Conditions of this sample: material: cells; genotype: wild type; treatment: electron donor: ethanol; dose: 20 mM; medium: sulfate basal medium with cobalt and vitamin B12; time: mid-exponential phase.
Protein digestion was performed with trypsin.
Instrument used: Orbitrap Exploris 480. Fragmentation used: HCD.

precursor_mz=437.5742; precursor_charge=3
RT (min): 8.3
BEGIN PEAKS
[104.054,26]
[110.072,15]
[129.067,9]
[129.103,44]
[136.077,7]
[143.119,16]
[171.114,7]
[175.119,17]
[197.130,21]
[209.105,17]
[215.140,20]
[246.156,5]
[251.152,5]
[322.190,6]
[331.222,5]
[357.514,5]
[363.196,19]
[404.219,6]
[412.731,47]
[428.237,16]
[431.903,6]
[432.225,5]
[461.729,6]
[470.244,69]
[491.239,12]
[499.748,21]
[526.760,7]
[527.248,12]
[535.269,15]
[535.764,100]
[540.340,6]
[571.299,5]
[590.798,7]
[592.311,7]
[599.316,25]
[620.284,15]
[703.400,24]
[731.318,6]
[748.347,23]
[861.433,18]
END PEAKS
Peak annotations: 104.054 -> immonium M | 110.072 -> immonium H | 175.119 -> y1 | 246.156 -> y2 | 322.190 -> internal-AHL | 431.903 -> p-NH3^3 | 491.239 -> y4 | 499.748 -> y8^2 | 526.760 -> y9-NH3^2 | 535.269 -> y9^2 | 590.798 -> y10-NH3^2 | 599.316 -> y10^2 | 620.284 -> y5 | 731.318 -> y6-NH3 | 748.347 -> y6 | 861.433 -> y7
Assignment: LKAHLQENMAR [0.99]
Elemental formula: C55H95N19O16S; Monoisotopic mass: 1309.6925 Da; Precursor mass error: +6.3 ppm; Share of listed intensity explained: 32%; Backbone bonds with an ion: 9 of 10; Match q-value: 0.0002; Source protein: endopeptidase La (C3Y92_19745, A0A4P6HT51); Location: 446-456; Neutral mass: 1309.701 Da; Order not shown by the fragments: N8-M9